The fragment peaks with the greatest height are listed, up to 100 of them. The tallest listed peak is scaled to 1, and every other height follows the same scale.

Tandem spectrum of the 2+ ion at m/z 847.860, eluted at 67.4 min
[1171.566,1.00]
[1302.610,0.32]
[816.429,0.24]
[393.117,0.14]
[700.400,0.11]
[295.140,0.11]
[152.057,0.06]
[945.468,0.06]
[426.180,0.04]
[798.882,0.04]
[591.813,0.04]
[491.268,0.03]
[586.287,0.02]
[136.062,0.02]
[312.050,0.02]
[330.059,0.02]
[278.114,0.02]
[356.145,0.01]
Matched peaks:
491.268: y(4)
816.429: y(7)
945.468: y(8)
1171.566: y(10)
586.287: y(10)++
1302.610: y(11)
393.117: b(3)
295.140: b(3)-H3PO4
426.180: b(4)-H3PO4
798.882: p-H3PO4++
356.145: internal PEE
Possible sequences:
- S[Phospho]PQMPEEPLDMNVK, probability 0.90
Mods: phosphorylation on S1
Calculated monoisotopic mass: 1693.7093 Da
Cleavages seen: 5 of 13
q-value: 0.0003
Species: Mus musculus
Residues whose order the peaks leave open: S1-Q3, P5-E6, P8-D10, M11-K14

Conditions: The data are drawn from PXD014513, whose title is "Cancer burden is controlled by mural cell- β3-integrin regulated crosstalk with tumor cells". The specimen is from Mus musculus. The study asks how beta3-integrin on mural cells (pericytes) controls paracrine crosstalk with tumor cells. Phosphoproteomes were compared between wild-type and beta3-integrin-null pericytes, and between B16F0 melanoma cells treated for 24 hours with conditioned medium from wild-type or beta3-integrin-null pericytes. The sample: extract: TiO2 phosphopeptide enrichment. Proteolysis was carried out with trypsin. Measurements were performed with Q Exactive Plus as the instrument.